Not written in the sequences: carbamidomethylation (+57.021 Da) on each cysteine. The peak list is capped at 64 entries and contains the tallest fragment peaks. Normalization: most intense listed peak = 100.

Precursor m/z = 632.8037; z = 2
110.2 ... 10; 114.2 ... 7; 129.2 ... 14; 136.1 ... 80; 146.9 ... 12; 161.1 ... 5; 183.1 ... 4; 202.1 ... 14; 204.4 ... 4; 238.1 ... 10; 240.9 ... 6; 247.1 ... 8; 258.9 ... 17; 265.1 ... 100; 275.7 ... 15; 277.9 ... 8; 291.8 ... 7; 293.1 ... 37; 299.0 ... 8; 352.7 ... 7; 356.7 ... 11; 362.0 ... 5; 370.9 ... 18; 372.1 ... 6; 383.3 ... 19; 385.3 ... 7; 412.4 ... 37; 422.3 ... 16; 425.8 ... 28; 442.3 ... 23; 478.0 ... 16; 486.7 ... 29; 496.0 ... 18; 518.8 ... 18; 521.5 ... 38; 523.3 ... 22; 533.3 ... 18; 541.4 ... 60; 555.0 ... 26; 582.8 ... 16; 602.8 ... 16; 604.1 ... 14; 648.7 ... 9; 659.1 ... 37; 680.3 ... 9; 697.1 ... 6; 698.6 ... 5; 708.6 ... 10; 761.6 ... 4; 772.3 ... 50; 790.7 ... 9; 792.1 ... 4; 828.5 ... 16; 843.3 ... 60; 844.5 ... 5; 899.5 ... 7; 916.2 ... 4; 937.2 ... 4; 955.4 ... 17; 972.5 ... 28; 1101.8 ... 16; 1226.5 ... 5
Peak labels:
  110.2 Imm-H
  146.9 y1
  265.1 a2
  293.1 b2
  412.4 y3
  422.3 b3 or y7^2
  486.7 y8^2 or b8-H2O^2
  659.1 y5
  772.3 y6
  843.3 y7
  844.5 y7+i
  955.4 y8-NH3
  972.5 y8
  1101.8 y9
Proposed peptide: YEEAISCHKK
Conf.: near certain
Next best: -
Modified residues: only the fixed ones | Chemical formula: C54H85N15O18S | Error: +0.8 ppm | Explained intensity: 40% | Measured neutral mass: 1263.593 Da | Order taken from the database: S6-C7, H8-K9

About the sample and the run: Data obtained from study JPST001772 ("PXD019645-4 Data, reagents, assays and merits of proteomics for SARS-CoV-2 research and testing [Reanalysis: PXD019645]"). The sample was digested using trypsin. Tandem mass spectra were obtained on Orbitrap Fusion Lumos. Expect fragment mass errors of up to 0.5 m/z.